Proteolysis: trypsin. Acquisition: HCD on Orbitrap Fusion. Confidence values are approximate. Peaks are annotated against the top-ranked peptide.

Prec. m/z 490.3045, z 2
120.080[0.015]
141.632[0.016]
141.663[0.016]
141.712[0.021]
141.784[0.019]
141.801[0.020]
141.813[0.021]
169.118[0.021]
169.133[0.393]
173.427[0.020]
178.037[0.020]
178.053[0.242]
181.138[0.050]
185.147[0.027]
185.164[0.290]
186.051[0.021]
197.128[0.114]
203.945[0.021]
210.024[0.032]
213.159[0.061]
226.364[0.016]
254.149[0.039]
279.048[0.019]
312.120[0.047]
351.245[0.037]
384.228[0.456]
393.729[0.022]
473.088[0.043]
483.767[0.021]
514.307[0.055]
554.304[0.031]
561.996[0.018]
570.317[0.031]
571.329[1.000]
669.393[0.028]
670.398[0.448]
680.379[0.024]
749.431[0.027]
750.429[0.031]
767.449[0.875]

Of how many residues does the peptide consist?
9 residues.

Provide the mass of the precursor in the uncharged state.
Mass (neutral) 978.594 Da, computed as (m/z − 1.00728) × 2.

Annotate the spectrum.
| m/z | ion |
|---|---|
| 181.138 | y1 |
| 351.245 | y3 |
| 514.307 | y4 |
| 571.329 | y5 |
| 670.398 | y6 |
| 767.449 | y7 |
| 384.228 | y7^2+ |
| 213.159 | b2 |
| 554.304 | y5-17 |
| 750.429 | y7-17 |
| 185.164 | a2 |
| 169.133 | int VP-28 |
| 197.128 | int VP |
| 254.149 | int PVG |

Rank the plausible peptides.
* LVPVGYGIR[+6.0201], 99%

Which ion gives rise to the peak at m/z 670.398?
The ion y6 accounts for m/z 670.398: the last 6 residues (VGYGIR), charge 1+.

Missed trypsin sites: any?
No missed sites.